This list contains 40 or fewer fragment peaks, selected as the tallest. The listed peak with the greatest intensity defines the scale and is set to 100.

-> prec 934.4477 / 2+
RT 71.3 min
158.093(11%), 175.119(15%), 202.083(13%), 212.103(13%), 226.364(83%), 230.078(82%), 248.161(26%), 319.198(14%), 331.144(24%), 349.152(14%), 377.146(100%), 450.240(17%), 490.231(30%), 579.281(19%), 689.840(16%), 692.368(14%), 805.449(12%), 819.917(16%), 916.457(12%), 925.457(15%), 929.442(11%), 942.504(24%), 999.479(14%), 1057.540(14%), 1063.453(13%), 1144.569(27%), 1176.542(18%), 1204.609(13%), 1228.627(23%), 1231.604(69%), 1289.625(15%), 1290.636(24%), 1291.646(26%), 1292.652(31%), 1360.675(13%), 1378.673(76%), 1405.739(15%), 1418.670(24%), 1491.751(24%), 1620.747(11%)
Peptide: (+57.02)-GDFLFSSDHLIEMATK (0.70)
Measured neutral mass: 1866.881 Da
Matched peaks:
* 377.146 = b3
* 230.078 = b2
* 1378.673 = y12
* 1231.604 = y11
* 1292.652 = b11 M+3
* 490.231 = b4
* 1144.569 = y10
* 248.161 = y2
* 1291.646 = b11 M+2
* 1491.751 = y13
* 942.504 = y8
* 1418.670 = b12
* 1290.636 = b11 M+1
* 579.281 = y5
* 1176.542 = b10
* 450.240 = y4
* 689.840 = y12²⁺
* 819.917 = y14²⁺
* 1289.625 = b11
* 925.457 = p-H2O²⁺
* 692.368 = y6
* 1057.540 = y9
* 319.198 = y3
* 349.152 = a3
* 202.083 = a2
* 1360.675 = y12-H2O
* 1063.453 = b9
* 805.449 = y7
* 1620.747 = b14

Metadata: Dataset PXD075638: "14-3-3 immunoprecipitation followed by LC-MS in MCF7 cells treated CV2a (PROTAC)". The sample derives from Homo sapiens. Conditions of this sample: strain: MCF7; material: cells; extract: pan-14-3-3 immunoprecipitation. The peptides come from proteins digested with trypsin. MS/MS on Orbitrap Exploris 480, fragmentation by HCD.